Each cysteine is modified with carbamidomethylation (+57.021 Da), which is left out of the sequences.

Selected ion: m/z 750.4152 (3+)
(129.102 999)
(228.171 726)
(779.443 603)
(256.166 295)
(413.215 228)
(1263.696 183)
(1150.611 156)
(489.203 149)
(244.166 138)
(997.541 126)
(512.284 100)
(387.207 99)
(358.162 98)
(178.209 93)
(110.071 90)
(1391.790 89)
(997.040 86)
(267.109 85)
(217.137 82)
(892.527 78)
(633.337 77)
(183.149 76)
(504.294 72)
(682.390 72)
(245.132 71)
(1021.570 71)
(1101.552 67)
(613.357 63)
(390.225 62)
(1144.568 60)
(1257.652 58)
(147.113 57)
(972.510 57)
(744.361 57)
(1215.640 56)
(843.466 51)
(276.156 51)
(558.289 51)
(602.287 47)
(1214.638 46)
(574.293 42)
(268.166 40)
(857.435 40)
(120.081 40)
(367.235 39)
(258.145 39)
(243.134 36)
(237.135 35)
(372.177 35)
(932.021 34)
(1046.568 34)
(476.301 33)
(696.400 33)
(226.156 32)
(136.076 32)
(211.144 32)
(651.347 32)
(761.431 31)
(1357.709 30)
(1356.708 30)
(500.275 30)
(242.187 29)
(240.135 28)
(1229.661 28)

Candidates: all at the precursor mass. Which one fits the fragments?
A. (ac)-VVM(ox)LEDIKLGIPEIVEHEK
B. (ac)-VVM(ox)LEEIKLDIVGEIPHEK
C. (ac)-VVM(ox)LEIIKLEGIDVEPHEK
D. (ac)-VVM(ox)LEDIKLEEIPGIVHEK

D, which is (ac)-VVM(ox)LEDIKLEEIPGIVHEK. Matched b and y ions by option: 7 for A, 4 for B, 4 for C and 13 for D.

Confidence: fairly high
Peak annotations:
m/z 147.113: y1
m/z 276.156: y2
m/z 413.215: y3
m/z 512.284: y4
m/z 682.390: y6
m/z 779.443: y7
m/z 390.225: y7^2
m/z 892.527: y8
m/z 1021.570: y9
m/z 1150.611: y10
m/z 1263.696: y11
m/z 1391.790: y12
m/z 696.400: y12^2
m/z 129.102: y1-H2O
m/z 258.145: y2-H2O
m/z 761.431: y7-H2O
m/z 268.166: int(IPG)
m/z 358.162: int(LED)
m/z 367.235: int(PGIV)
m/z 372.177: int(LEE)
m/z 500.275: int(KLEE)
m/z 504.294: int(PGIVH)
m/z 633.337: int(PGIVHE)
m/z 110.071: immonium H